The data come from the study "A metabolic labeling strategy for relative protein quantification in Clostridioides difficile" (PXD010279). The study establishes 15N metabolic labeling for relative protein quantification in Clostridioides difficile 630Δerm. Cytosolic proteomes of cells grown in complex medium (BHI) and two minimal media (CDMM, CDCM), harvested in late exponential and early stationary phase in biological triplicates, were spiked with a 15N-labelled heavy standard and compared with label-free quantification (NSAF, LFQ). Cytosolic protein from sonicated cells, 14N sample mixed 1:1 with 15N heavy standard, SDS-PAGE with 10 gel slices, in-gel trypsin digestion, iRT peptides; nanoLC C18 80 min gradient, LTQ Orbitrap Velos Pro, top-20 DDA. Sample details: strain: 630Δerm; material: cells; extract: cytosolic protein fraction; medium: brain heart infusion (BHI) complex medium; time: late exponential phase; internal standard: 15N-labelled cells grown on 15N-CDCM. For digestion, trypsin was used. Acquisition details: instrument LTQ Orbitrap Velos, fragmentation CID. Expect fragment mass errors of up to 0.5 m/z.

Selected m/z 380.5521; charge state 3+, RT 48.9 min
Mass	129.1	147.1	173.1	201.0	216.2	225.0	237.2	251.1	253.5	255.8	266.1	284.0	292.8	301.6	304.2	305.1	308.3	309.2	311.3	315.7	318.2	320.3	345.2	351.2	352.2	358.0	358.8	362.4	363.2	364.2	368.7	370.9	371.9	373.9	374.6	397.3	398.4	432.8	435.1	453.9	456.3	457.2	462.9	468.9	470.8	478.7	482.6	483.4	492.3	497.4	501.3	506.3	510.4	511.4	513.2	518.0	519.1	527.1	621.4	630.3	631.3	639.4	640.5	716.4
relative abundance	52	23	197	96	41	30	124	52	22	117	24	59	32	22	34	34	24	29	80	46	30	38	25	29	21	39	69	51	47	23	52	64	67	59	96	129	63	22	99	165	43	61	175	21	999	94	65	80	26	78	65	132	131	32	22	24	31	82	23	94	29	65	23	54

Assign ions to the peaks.
y1 +K at 147.1, y3 +LH at 397.3, y4 +I at 510.4, y4^2 at 255.8, y5 +E at 639.4, y5^2 at 320.3, y8^2 +EGV at 462.9, y9^2 +K at 527.1, b2 +SK at 216.2, b3 +E at 345.2, b3^2 at 173.1, b5 +GV at 501.3, b5^2 at 251.1, b6 +E at 630.3, b6^2 at 315.7, y1-H2O at 129.1, y4-H2O at 492.3, y5-H2O^2 at 311.3, y8-H2O^2 at 453.9, b5-H2O at 483.4, parent-H2O^3 at 374.6, y4 isotope at 511.4, b6 isotope at 631.3, y5 isotope at 640.5

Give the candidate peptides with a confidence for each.
#1 SKEGVEILHK, 99%

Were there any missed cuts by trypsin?
1 in total, after K2.

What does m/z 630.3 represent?
That peak, m/z 630.3, is b6: the first 6 residues (SKEGVE), charge 1+.

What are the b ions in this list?
b2, b3, b5 and b6.

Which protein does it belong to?
(R)-2-hydroxy-4-methylpentanoate CoA-transferase (hadA, Q5U921), residues 77 to 86.